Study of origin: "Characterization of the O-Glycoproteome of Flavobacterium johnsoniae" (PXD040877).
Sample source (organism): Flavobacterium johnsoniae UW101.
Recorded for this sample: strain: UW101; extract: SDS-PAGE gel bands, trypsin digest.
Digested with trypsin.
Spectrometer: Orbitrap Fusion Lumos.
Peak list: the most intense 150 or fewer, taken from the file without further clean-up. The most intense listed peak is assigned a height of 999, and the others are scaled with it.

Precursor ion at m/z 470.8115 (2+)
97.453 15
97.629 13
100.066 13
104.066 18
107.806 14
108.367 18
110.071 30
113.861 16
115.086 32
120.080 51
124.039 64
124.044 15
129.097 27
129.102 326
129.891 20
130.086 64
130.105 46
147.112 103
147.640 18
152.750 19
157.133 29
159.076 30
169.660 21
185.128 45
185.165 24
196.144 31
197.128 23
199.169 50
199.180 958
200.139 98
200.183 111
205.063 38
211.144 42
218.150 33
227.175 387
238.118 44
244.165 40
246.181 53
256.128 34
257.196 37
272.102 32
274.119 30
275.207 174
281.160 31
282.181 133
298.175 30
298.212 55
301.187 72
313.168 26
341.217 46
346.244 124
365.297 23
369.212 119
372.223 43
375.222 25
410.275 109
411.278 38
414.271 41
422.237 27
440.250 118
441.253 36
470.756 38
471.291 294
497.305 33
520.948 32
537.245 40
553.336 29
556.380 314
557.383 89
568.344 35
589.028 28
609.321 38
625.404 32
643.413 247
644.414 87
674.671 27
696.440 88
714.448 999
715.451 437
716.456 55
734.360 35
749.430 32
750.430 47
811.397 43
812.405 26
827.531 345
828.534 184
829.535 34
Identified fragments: 129.102 [y1-H2O], 130.086 [y1-NH3], 130.105 [y1-H2O isotope], 147.112 [y1], 157.133 [LA-CO internal], 159.076 [AS internal], 185.128 [LA internal], 199.180 [a2], 200.139 [AK internal], 200.183 [a2 isotope], 211.144 [PL internal], 227.175 [b2], 238.118 [ASP-H2O internal], 256.128 [ASP internal], 257.196 [y2-H2O], 275.207 [y2], 282.181 [PLA internal], 298.175 [SPL internal], 298.212 [b3], 346.244 [y3], 369.212 [LASP internal], 410.275 [PLAK internal], 411.278 [PLAK internal isotope], 414.271 [y8++], 556.380 [y5], 557.383 [y5 isotope], 625.404 [y6-H2O], 643.413 [y6], 644.414 [y6 isotope], 696.440 [y7-H2O], 714.448 [y7], 715.451 [y7 isotope], 716.456 [y7 2nd isotope], 827.531 [y8], 828.534 [y8 isotope], 829.535 [y8 2nd isotope]
Suggested sequence: ILASPLAKK, confident
Mods: none
Precursor error: -3.5 ppm
Share of listed intensity explained: 75%
Species: Flavobacterium johnsoniae
Measured neutral mass: 939.608 Da